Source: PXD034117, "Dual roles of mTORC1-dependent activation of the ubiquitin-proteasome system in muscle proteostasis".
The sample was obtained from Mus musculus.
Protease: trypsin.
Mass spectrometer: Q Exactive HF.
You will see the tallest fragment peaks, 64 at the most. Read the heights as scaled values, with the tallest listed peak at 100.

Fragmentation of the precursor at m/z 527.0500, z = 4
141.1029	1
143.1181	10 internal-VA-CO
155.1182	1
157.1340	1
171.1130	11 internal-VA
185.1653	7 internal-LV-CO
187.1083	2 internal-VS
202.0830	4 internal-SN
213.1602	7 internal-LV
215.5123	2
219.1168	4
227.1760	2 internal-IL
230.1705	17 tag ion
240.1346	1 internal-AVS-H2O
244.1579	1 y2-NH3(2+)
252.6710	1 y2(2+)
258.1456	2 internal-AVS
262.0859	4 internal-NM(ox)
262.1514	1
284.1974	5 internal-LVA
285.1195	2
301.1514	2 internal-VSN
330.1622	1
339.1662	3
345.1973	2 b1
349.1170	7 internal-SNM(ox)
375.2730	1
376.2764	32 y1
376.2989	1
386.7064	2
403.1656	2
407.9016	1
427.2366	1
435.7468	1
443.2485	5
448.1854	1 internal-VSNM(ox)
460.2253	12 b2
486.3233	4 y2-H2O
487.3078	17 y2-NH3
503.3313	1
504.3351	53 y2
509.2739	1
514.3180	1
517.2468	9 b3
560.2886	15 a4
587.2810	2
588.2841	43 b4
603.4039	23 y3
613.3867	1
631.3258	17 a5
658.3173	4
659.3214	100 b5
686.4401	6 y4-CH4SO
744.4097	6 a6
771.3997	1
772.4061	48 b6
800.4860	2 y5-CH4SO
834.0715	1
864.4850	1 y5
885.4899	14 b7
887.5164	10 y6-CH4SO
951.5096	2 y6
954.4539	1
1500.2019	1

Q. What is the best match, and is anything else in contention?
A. {"(tmt)-DDGAAILVAVSNM(ox)VQK(tmt)": "99%"}

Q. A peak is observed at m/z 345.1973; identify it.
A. At m/z 345.1973: b1, corresponding to the first residue (D), charge 1+.

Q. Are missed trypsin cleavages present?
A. Zero.